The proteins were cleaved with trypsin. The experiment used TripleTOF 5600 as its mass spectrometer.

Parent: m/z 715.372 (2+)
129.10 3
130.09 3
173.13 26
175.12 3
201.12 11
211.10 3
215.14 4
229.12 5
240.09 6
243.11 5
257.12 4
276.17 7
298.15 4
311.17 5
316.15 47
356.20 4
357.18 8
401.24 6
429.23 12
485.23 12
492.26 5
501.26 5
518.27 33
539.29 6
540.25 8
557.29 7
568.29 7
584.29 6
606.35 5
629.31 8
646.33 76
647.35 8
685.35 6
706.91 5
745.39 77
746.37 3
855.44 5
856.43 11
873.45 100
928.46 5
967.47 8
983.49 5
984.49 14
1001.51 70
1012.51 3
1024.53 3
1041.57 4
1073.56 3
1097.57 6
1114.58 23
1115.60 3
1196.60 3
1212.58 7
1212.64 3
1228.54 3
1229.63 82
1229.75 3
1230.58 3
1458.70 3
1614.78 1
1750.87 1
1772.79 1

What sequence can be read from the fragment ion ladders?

Neutral mass 1428.729 Da (precursor m/z 715.372, 2+).

Reading the y ions from the C-terminus, with water plus a proton (19.018) as the start:
y1 175.12: +156.10 = R
y2 276.17: +101.05 = T
y4 518.27: +242.10 = a gap, perhaps N + Q
y5 646.33: +128.06 = Q
y6 745.39: +99.06 = V
y7 873.45: +128.06 = Q
y8 1001.51: +128.06 = Q
y9 1114.58: +113.07 = L/I
From the last y ion to the intact peptide (MH+): 315.16 = a stretch of undetermined residues

Start at 1.007 (a proton) and follow the b series from the N-terminus:
b2 201.12: +200.11 = a gap, perhaps L/I + S, or T + V
b3 316.15: +115.03 = D
b4 429.23: +113.08 = L/I
b5 557.29: +128.06 = Q
b6 685.35: +128.06 = Q

What the steps support is [200.11]DLQQVQ[242.10]TR; they leave the rest open. Mass does not tell L from I, so L stands for either.

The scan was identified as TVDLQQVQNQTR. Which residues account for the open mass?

200.11 = TV (calculated 200.116)
242.10 = NQ (calculated 242.102)
Total: 1428.732 Da calculated, 1428.729 Da from the precursor.

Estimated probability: 0.99
Interpreted peaks:
175.12 → y1
276.17 → y2
518.27 → y4
646.33 → y5
745.39 → y6
873.45 → y7
1001.51 → y8
501.26 → y8^2+
1114.58 → y9
1229.63 → y10
201.12 → b2
316.15 → b3
429.23 → b4
557.29 → b5
685.35 → b6
629.31 → y5-17
855.44 → y7-18
856.43 → y7-17
983.49 → y8-18
984.49 → y8-17
492.26 → y8-18^2+
1097.57 → y9-17
1212.58 → y10-17
539.29 → b5-18
173.13 → a2
401.24 → a4
357.18 → int. DLQ